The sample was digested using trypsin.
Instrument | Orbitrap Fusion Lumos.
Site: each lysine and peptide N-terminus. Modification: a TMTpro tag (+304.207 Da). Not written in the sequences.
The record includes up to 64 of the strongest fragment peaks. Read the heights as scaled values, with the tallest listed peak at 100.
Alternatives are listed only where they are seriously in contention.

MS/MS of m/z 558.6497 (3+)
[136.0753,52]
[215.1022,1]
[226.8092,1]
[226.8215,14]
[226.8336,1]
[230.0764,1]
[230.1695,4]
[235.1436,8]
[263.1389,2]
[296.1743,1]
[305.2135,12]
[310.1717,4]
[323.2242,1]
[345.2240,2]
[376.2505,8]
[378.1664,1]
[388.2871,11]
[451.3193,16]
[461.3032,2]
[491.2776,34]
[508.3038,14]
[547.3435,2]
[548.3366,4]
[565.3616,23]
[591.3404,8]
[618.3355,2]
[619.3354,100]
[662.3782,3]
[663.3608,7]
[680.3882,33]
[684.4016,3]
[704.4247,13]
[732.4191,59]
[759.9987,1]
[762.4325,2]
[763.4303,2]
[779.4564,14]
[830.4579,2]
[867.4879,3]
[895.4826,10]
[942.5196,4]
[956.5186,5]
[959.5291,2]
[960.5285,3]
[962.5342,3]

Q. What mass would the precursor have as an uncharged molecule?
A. Applying (m/z − 1.00728) × 3 yields 1672.927 Da.

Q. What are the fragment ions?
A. y1 +K at 451.3193, y2 +N at 565.3616, y3 +D at 680.3882, y4 +V at 779.4564, y5 +Y at 942.5196, b1 +A at 376.2505, b2 +D at 491.2776, b3 +Q at 619.3354, b4 +I at 732.4191, b5 +Y at 895.4826, y2-17 at 548.3366, y3-18 at 662.3782, y3-17 at 663.3608, y4-17 at 762.4325, a3 at 591.3404, a4 at 704.4247, a5 at 867.4879, internal VD at 215.1022, internal DN at 230.0764, internal YV-28 at 235.1436, internal YV at 263.1389, internal YVD at 378.1664, Imm-Y at 136.0753, intact tag at 305.2135

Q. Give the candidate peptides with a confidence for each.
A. ADQIYVDNK
Certainty: confident
Other possibilities: none found

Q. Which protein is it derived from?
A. Putative Mg chelatase (Bd2797, Q6MJI0), residues 243 to 251.

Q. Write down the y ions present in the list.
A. y1, y2, y3, y4 and y5.